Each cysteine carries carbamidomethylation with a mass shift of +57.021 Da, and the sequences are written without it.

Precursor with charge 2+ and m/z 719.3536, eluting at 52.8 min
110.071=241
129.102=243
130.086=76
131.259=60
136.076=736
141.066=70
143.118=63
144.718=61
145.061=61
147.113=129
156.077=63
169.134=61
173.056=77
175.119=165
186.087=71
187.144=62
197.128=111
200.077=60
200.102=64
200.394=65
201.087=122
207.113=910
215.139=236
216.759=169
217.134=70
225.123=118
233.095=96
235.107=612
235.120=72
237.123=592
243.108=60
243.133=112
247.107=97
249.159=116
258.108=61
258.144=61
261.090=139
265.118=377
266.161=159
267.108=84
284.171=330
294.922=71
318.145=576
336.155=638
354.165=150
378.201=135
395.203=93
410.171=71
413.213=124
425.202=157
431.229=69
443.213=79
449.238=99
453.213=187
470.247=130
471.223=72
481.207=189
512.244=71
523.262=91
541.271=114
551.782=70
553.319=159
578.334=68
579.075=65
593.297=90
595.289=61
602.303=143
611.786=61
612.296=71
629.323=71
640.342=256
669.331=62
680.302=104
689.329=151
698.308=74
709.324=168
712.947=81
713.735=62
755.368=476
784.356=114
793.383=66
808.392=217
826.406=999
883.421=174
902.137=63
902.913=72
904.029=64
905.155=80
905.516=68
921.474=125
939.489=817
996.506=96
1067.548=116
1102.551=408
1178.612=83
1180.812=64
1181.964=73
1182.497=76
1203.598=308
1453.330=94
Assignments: [(110.07, "imm H"), (129.10, "y1-H2O"), (130.09, "y1-NH3"), (136.08, "imm Y"), (147.11, "y1"), (207.11, "a2"), (235.11, "b2"), (237.12, "internal YT-CO"), (247.11, "internal YT-H2O"), (258.11, "internal QE"), (265.12, "internal YT"), (266.16, "y2-H2O"), (267.11, "internal EH"), (284.17, "y2"), (318.15, "b3-H2O"), (336.16, "b3"), (378.20, "internal TYL"), (395.20, "y3-H2O"), (413.21, "y3"), (449.24, "internal TYLA"), (470.25, "y8(2+)"), (481.21, "b4-H2O"), (523.26, "y4-H2O"), (541.27, "y4"), (551.78, "y9(2+)"), (593.30, "y10-H2O(2+)"), (602.30, "y10(2+)"), (612.30, "b5"), (640.34, "y5"), (755.37, "y6"), (808.39, "y7-H2O"), (826.41, "y7"), (921.47, "y8-H2O"), (939.49, "y8"), (1102.55, "y9"), (1203.60, "y10")]
Suggested sequence: AYTYLADVQEHK
P(correct): 99%
Alternative assignments: n/a
PTMs: none
Backbone bonds with an ion: 10 of 11
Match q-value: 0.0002
Protein match: 60s ribosomal protein l17 l23 (A0A0F7SFQ5)

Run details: The sample material stems from Phaffia rhodozyma. Recorded for this sample: strain: CBS 6938; genotype: wild type; material: cells; time: 12 h culture; extract: K-ε-GG ubiquitin remnant peptide enrichment. The sample was digested using trypsin. Setup: Q Exactive HF-X, HCD.